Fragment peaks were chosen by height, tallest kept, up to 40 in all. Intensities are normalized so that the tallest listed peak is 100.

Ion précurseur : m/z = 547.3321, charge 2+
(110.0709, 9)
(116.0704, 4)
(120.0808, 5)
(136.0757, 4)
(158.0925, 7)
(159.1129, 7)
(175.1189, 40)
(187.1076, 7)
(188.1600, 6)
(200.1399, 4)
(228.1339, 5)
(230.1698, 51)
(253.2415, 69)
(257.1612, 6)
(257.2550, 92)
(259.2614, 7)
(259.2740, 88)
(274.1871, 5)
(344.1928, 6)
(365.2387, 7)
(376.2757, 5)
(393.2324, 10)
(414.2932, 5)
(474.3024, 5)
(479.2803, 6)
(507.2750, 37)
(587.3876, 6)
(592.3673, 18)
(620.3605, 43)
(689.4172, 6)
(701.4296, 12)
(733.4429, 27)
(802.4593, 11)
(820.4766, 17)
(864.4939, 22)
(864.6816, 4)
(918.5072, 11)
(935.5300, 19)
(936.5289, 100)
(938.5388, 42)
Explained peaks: 175.1189 = y1 | 274.1871 = y2 | 474.3024 = y4 | 587.3876 = y5 | 701.4296 = y6 | 393.2324 = b1 | 507.2750 = b2 | 620.3605 = b3 | 733.4429 = b4 | 820.4766 = b5 | 158.0925 = y1-NH3 | 257.1612 = y2-NH3 | 344.1928 = y3-NH3 | 802.4593 = b5-H2O | 365.2387 = a1 | 479.2803 = a2 | 592.3673 = a3 | 136.0757 = immonium Y | 230.1698 = tag ion
Assignment: (tmt)-YNLLSVR (99%)
Modified residues: a TMT 6/10/11-plex tag on the N-terminus
Molecular formula: C47[13C]4H85N12[15N]O13
Precursor error: +0.2 ppm
Protein's organism: Mytilus galloprovincialis
Neutral mass: 1092.650 Da

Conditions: Sample origin: Mytilus galloprovincialis. The sample: run type: fraction series; material: gills; mixed conditions: control, solvent control (acetone) and TDCPP 10 µg/L at 7 and 28 days; extract: high pH reversed-phase peptide fraction; fraction: fraction 7. The proteins underwent trypsin digestion. Instrument: LTQ Orbitrap Elite.